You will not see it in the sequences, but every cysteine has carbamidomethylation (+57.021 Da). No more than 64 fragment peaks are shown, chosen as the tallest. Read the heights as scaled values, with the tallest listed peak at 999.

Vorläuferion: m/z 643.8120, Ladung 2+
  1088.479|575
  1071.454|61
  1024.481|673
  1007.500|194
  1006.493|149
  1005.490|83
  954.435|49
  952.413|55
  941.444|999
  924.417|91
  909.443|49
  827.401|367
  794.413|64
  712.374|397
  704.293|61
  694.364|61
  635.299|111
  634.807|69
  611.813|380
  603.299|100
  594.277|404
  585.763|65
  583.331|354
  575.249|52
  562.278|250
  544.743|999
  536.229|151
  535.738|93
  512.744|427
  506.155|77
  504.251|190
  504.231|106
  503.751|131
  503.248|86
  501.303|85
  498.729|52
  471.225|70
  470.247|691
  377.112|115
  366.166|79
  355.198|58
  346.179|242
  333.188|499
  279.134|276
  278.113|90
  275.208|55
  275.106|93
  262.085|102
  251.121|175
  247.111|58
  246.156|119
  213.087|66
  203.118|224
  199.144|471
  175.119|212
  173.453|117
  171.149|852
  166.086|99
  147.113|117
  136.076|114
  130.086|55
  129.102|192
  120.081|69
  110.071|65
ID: VVM(+15.99)NDEIHSAR [0.99]
Chemical formula: C52H87N17O19S
Theoretical neutral mass: 1285.6085 Da
Bond coverage: 10 of 10
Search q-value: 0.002
Termini: one end was not made by the enzyme
Order not fixed by the main ion series: none
Identified fragments: 175.119 y1 +R | 246.156 y2 +A | 333.188 y3 +S | 470.247 y4 +H | 583.331 y5 +I | 712.374 y6 +E | 827.401 y7 +D | 941.444 y8 +N | 471.225 y8++ | 1088.479 y9 +M(+15.99) | 544.743 y9++ | 594.277 y10++ +V | 199.144 b2 +VV | 346.179 b3 +M(+15.99) | 575.249 b5 +ND | 704.293 b6 +E | 954.435 b8 +IH | 694.364 y6-H2O | 924.417 y8-NH3 | 1024.481 y9-CH4SO | 1071.454 y9-NH3 | 512.744 y9-CH4SO++ | 535.738 y9-H2O++ | 536.229 y9-NH3++ | 562.278 y10-CH4SO++ | 585.763 y10-NH3++ | 171.149 a2 | 611.813 precursor-CH4SO++ | 634.807 precursor-H2O++ | 635.299 precursor-NH3++ | 247.111 int VM(+15.99) | 262.085 int M(+15.99)N | 377.112 int M(+15.99)ND | 506.155 int M(+15.99)NDE | 110.071 immonium H

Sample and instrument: Species in the dataset: Sulfurospirillum multivorans and Sulfurospirillum cavolei NBRC 109482. The sample: material: cells; extract: crude extract, short SDS gel cleanup. The digesting enzyme was trypsin. The spectra come from Orbitrap Fusion, and fragmentation was by HCD.